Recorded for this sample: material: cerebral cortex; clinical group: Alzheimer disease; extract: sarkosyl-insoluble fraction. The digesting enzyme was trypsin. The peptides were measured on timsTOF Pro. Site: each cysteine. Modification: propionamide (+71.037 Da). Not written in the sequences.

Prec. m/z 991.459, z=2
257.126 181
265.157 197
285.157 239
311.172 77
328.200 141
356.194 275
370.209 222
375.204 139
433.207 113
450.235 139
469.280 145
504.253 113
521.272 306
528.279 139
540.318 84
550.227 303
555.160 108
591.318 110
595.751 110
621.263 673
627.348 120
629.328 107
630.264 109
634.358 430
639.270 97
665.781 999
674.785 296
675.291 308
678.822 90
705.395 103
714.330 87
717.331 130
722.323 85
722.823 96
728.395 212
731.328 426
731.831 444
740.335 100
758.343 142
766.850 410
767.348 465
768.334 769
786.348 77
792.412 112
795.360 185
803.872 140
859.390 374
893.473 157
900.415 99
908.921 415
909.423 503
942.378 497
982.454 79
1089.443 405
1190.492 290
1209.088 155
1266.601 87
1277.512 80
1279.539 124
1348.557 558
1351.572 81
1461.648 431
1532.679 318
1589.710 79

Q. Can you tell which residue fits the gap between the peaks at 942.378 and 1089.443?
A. They sit 147.065 apart, and that matches phenylalanine (F) (residue mass 147.068).

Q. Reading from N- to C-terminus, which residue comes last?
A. Residue: phenylalanine (F).

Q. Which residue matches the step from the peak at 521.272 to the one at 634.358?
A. Gap 113.086: leucine or isoleucine (L/I), residue mass 113.084.

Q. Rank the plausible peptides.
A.
1. DRYDAFCFTSALAGQVF, confident

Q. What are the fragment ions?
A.
265.157  y2
450.235  y4
521.272  y5
634.358  y6
705.395  y7
893.473  y9
550.227  b4
621.263  b5
768.334  b6
942.378  b7
1089.443  b8
1190.492  b9
595.751  b9^2
1277.512  b10
639.270  b10^2
1348.557  b11
674.785  b11^2
1461.648  b12
731.328  b12^2
1532.679  b13
766.850  b13^2
1589.710  b14
795.360  b14^2
859.390  b15^2
908.921  b16^2
375.204  y3-H2O
433.207  y4-NH3
504.253  y5-NH3
630.264  b10-H2O^2
665.781  b11-H2O^2
722.323  b12-H2O^2
722.823  b12-NH3^2
758.343  b13-NH3^2
786.348  b14-H2O^2
900.415  b16-NH3^2
740.335  a6
982.454  precursor-H2O^2
257.126  AGQ internal
285.157  GQV internal
356.194  AGQV internal
370.209  LAGQ internal
675.291  b11^2 M+1
731.831  b12^2 M+1
767.348  b13^2 M+1
909.423  b16^2 M+1

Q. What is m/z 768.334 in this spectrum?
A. m/z 768.334 is assigned as b6, that is, the first 6 residues (DRYDAF), charge 1+.

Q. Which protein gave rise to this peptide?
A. Hyaluronan and proteoglycan link protein 2 (HAPLN2, Q9GZV7), residues 234 to 250.

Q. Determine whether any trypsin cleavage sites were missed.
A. Missed after R2; count 1.